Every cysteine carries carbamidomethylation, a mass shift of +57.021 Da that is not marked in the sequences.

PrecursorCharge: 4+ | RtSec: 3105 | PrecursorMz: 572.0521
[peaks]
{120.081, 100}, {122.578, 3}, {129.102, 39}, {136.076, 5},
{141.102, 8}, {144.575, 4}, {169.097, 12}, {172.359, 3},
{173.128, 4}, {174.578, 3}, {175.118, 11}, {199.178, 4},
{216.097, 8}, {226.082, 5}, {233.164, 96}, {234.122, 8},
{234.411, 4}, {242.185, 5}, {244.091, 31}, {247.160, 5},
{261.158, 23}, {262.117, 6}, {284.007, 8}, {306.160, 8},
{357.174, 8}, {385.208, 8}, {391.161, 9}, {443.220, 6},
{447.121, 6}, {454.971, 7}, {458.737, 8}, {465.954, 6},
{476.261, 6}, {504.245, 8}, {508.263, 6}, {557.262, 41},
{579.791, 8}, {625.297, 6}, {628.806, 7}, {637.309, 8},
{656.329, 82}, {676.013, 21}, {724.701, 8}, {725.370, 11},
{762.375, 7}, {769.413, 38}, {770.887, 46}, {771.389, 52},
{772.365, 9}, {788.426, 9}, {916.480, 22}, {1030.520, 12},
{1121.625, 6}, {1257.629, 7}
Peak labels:
ion	m/z
immonium F	120.081
a2	233.164
y5	656.329
y14(2+) M+1	771.389
y14(2+)	770.887
y4	557.262
y6	769.413
int. NE	244.091
b2	261.158
y7	916.480
int. PA	169.097
y8	1030.520
y1	175.118
int. FNE	391.161
int. NEL	357.174
y11(2+)	637.309
int. FN-CO	234.122
y6(2+)	385.208
y2	306.160
y10(2+)	579.791
int. PA-CO	141.102
y7(2+)	458.737
y19(3+)	724.701
int. NE-CO	216.097
b4	504.245
y11-NH3(2+)	628.806
y14-NH3(2+)	762.375
int. FN	262.117
y3	443.220
int. NE-H2O	226.082
int. LK	242.185
Proposed peptide: LFNELKPAVDGANFIVNHMR
Confidence: 99%
Theoretical neutral mass: 2284.1787 Da | Precursor error: +0.3 ppm | Cleavages seen: 14 of 19 | Source protein: Acetylcholine receptor subunit delta (CHRND, Q07001) | Residues: 431-450 | Order not fixed by the main ion series: N3-E4, L5-K6, P7-V9, G11-A12

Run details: The sample was obtained from Homo sapiens. Fragmentation used: HCD.